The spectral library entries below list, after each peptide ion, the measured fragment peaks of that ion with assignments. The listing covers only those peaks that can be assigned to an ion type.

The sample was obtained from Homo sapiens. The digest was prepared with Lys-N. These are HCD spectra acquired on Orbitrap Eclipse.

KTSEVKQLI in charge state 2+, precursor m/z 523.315
132.10	45	y1
230.15	28	b2
245.19	58	y2
318.13	30	TSE internal
370.25	23	KQL internal
392.22	35	b7-H2O++
417.20	21	TSEV internal
448.76	26	b8-H2O++
457.77	49	b8++
501.34	43	y4
514.30	23	precursor-H2O++
514.81	35	precursor-NH3++
517.30	23	a5
527.28	24	b5-H2O
545.29	70	b5
656.35	26	b6-NH3
673.38	100	b6
783.43	32	b7-H2O
801.44	43	b7
816.48	34	y7
917.52	38	y8
Probability correct: 99%